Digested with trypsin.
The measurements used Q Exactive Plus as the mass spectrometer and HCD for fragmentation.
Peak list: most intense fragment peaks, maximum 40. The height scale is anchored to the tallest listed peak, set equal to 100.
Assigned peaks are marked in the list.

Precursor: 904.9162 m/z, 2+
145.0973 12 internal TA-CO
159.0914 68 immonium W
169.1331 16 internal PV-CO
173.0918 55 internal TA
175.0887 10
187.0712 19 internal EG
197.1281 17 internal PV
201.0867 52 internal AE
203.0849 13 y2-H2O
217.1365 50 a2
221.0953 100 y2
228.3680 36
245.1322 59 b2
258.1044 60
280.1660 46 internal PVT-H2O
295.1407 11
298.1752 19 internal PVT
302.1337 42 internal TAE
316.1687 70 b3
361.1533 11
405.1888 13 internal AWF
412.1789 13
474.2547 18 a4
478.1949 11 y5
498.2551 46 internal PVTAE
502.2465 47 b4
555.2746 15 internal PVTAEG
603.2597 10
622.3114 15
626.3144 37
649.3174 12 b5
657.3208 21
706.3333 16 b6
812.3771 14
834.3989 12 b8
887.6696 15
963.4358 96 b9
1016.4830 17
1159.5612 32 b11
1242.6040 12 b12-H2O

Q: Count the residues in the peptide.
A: The peptide has 18 residues.

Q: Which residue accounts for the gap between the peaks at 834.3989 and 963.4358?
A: The gap amounts to 129.0369; the matching residue is glutamate (E) at residue mass 129.0426.

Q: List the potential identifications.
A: MIAWFGGAEPVTAEGAMA (90%)

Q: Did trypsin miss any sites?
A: No, none.

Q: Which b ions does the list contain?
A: b2, b3, b4, b5, b6, b8, b9 and b11.